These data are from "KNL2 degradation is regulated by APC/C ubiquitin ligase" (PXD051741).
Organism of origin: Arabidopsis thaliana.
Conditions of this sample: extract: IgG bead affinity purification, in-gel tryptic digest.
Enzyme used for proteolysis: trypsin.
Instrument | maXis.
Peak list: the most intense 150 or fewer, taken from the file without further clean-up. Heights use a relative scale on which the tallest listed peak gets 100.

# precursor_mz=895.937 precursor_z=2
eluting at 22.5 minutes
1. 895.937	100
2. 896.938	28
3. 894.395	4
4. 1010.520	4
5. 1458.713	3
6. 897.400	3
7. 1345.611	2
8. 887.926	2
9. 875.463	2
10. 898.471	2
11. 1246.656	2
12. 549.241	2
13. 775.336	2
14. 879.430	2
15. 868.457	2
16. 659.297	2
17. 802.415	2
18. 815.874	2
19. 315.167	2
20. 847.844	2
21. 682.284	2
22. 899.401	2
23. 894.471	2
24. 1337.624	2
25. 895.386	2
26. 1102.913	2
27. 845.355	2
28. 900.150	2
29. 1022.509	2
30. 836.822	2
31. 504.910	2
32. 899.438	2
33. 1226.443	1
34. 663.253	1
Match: TENEAHVHNEALLEGK, 90%
Modifications: none; Chemical formula: C75H119N23O28; Matched intensity: 60%; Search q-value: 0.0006
Ions assigned: precursor^2 (895.937); y9 (1010.520); b13 (1458.713); b12 (1345.611); y11 (1246.656); y3-H2O (315.167); b6 (682.284)